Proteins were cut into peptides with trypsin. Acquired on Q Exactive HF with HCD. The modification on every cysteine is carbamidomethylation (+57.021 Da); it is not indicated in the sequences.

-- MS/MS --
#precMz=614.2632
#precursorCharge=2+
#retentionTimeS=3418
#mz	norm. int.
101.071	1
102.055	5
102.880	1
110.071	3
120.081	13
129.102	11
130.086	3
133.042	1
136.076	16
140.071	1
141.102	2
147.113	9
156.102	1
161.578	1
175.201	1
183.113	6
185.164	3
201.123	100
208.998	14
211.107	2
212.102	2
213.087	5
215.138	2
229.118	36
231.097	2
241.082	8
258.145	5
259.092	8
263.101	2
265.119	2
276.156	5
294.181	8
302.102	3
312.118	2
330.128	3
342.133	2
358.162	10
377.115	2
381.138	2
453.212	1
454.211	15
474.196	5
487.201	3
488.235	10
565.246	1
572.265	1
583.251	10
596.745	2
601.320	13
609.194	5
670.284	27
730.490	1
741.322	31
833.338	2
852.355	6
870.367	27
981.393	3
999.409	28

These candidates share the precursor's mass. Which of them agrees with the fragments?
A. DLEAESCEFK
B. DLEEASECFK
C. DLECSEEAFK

DLEEASECFK, candidate B. How many b and y ions match? 8 for A, 11 for B and 6 for C.

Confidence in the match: 99%
Fragment ions:
immonium E: 102.055
immonium F: 120.081
y1-H2O: 129.102
y1-NH3: 130.086
immonium C(cam): 133.042
y1: 147.113
a2: 201.123
b2-H2O: 211.107
b2: 229.118
int(EE-CO): 231.097
int(EE-H2O): 241.082
int(EE): 259.092
y2: 294.181
int(EEA-H2O): 312.118
int(EEA): 330.128
b3: 358.162
int(SEC): 377.115
y3: 454.211
b4: 487.201
y4-H2O: 565.246
y4: 583.251
y5: 670.284
y6: 741.322
y7-H2O: 852.355
y7: 870.367
y8-H2O: 981.393
y8: 999.409